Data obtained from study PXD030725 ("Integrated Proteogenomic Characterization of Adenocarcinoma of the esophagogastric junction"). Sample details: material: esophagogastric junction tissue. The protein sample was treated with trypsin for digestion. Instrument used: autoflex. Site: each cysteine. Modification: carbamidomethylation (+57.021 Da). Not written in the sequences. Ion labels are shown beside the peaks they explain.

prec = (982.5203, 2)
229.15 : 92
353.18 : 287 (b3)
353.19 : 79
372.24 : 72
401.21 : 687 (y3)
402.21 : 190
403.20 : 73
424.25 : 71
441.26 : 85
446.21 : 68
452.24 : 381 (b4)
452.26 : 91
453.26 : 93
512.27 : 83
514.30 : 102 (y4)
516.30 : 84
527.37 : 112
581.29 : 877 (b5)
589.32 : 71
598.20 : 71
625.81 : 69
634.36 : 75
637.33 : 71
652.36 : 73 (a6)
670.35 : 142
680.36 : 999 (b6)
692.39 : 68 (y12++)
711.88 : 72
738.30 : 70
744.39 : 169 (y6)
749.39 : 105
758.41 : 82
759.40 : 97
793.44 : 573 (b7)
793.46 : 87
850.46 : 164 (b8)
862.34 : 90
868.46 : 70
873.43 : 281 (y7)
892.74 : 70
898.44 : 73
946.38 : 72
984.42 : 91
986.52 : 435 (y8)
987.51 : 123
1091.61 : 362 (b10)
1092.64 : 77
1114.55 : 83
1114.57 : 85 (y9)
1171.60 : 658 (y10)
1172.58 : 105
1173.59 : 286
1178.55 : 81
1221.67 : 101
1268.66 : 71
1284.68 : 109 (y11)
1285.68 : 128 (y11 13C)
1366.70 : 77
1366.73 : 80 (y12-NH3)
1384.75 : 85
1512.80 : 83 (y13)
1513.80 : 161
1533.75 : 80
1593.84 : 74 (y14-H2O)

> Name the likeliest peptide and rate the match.
[Gln->pyro-Glu]-QQLVEVIGQLEETLPER
Probability: 0.99
Competing matches: -